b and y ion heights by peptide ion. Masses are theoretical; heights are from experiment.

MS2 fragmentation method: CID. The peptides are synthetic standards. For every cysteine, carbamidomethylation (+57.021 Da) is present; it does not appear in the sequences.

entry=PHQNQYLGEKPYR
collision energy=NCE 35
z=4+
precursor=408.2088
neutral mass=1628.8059
Mass	rel. int.	Ion
431.74	100	y7²⁺
375.20	75	y6²⁺
513.27	64	y8²⁺
511.59	31	y12³⁺
303.14	18	b5²⁺
384.67	12	b6²⁺
235.12	11	b2
605.28	9	b5
385.20	8	y9³⁺
465.91	7	y11³⁺
288.16	6	y7³⁺
441.22	6	b7²⁺
239.11	5	b4²⁺
435.24	5	y3
577.30	5	y9²⁺
342.52	4	y8³⁺
363.18	4	b3
477.22	4	b4
768.34	4	b6
399.20	3	b10³⁺
423.22	2	y10³⁺
218.12	1	y3²⁺
282.17	1	y4²⁺

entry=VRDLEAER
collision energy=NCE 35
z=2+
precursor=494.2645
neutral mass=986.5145
Mass	rel. int.	Ion
813.41	100	b7
732.35	91	y6
613.33	90	b5
375.20	80	y3
617.33	66	y5
175.12	54	y1
371.20	45	b3
684.37	37	b6
484.29	20	b4
256.18	19	b2
444.73	14	y7²⁺
504.24	14	y4
304.16	5	y2
342.69	2	b6²⁺
407.21	1	b7²⁺

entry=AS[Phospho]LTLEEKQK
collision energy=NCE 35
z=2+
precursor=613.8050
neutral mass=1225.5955
Mass	rel. int.	Ion
494.79	100	y8²⁺
403.27	61	y3
532.31	48	y4
661.35	28	y5
875.48	22	y7
578.29	18	y9²⁺
774.44	18	y6
275.17	16	y2
952.44	9	b8
824.34	8	b7
1080.50	8	b9
438.25	6	y7²⁺
239.04	3	b2
331.18	2	y5²⁺
352.13	2	b3
476.72	2	b8²⁺

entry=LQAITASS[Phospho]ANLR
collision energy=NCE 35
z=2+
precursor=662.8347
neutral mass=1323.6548
Mass	rel. int.	Ion
899.40	100	y8
313.19	61	b3
1083.52	61	y10
242.15	43	b2
426.27	34	b4
727.31	34	y6
1012.48	29	y9
598.36	27	b6
798.35	25	y7
402.25	20	y3
606.29	18	y11²⁺
473.28	16	y4
640.28	14	y5
527.32	13	b5
542.26	11	y10²⁺
288.20	10	y2
1150.55	8	b11
506.74	6	y9²⁺
399.68	5	y7²⁺
923.42	5	b9
450.20	4	y8²⁺
1037.47	4	b10
852.39	3	b8

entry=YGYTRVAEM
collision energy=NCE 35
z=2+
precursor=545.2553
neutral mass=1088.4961
Mass	rel. int.	Ion
463.72	100	y8²⁺
811.41	100	b7
470.73	81	b8²⁺
940.45	78	b8
706.36	61	y6
740.37	44	b6
869.42	39	y7
435.21	22	y7²⁺
485.20	22	b4
605.31	22	y5
641.30	22	b5
926.44	22	y8
221.09	19	b2
279.10	19	y2
384.16	19	b3
406.21	17	b7²⁺
449.21	17	y4
350.14	14	y3
370.69	3	b6²⁺

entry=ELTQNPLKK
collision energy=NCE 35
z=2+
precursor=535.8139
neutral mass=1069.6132
Mass	rel. int.	Ion
599.39	100	y5
414.75	18	y7²⁺
828.49	16	y7
472.24	11	b4
727.45	11	y6
344.18	7	b3
924.51	7	b8
243.13	5	b2
471.29	5	y8²⁺
941.58	5	y8
364.23	4	y6²⁺
388.29	2	y3
462.76	2	b8²⁺
485.34	2	y4
300.20	1	y5²⁺

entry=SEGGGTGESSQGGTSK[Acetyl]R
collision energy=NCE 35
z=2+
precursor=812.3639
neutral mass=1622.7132
Mass	rel. int.	Ion
647.35	100	y6
704.33	94	y15²⁺
949.47	72	y9
862.44	49	y8
1135.53	45	y11
590.33	24	y5
775.41	23	y7
533.30	17	y4
1078.51	17	y10
977.38	16	b11
432.26	15	y3
675.82	12	y14²⁺
1236.58	10	y12
675.26	9	b8
762.29	9	b9
1449.61	9	b16
1407.65	6	y15
345.22	5	y2
1034.40	5	b12
1192.47	5	b14
489.19	4	b6
768.85	4	y16²⁺
546.22	3	b7
618.79	3	y12²⁺
1293.60	3	y13
725.31	2	b16²⁺
849.32	2	b10
1091.42	2	b13
274.10	1	b3
568.27	1	y11²⁺

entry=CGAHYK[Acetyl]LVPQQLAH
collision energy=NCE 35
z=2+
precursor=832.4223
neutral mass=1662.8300
Mass	rel. int.	Ion
971.48	100	b8
693.37	97	y6
792.44	22	y7
1508.77	18	b13
872.41	16	b7
719.37	15	b12²⁺
759.32	14	b6
1075.63	14	y9
1238.69	13	y10
538.32	12	y9²⁺
905.52	11	y8
589.22	10	b5
688.38	9	y11²⁺
754.89	9	b13²⁺
1437.73	7	b12
426.16	5	b4
486.24	5	b8²⁺
662.83	5	b11²⁺
619.85	4	y10²⁺
752.41	4	y13²⁺
468.26	3	y4
723.90	3	y12²⁺
1324.65	3	b11
596.32	2	y5
598.80	2	b10²⁺
1068.53	2	b9
1196.59	2	b10
289.10	1	b3
340.20	1	y3
453.26	1	y8²⁺